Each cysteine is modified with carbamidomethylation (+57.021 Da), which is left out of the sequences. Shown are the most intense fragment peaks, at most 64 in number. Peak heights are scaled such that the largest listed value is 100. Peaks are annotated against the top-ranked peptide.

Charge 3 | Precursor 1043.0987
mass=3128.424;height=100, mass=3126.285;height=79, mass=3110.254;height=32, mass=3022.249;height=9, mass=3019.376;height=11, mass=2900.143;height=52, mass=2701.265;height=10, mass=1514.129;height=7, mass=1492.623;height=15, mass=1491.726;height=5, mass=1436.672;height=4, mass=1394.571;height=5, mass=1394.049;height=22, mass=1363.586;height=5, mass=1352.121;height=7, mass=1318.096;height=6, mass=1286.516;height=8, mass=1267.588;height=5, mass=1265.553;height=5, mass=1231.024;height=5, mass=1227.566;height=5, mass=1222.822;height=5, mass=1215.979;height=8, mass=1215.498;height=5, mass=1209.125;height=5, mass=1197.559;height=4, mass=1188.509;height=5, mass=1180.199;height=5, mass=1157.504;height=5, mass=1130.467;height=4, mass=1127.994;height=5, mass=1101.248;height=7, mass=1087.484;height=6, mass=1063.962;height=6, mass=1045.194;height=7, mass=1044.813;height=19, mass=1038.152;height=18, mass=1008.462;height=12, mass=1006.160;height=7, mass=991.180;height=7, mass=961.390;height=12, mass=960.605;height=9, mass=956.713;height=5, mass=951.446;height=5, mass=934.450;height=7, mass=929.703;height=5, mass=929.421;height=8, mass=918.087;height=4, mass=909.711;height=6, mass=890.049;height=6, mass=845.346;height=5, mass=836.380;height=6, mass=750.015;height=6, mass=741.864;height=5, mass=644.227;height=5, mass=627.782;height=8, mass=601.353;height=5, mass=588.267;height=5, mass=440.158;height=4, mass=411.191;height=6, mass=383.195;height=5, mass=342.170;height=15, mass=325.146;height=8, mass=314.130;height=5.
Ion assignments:
1492.62: y11
1215.50: y20²⁺
2900.14: y24
342.17: b3 +NLN
1286.52: y21-H2O²⁺
325.15: b3-NH3
1394.57: b24-H2O²⁺
Proposed peptide: NLNPVCGDDGQTYSNPCM[+15.9949]LCHENLM[+15.9949]R [tentative, 60%]
Neutral mass: 3126.274 Da

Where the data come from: Sample from Mus musculus. Sample details: material: sperm from caudal epididymis; time: 8 weeks old; multiplexed genotypes: Tmem232 knockout and wild type. Peptides were produced with trypsin as the protease. MS/MS acquired on timsTOF Pro. Where isotope peaks gave a fragment's charge, it was converted to its singly charged m/z.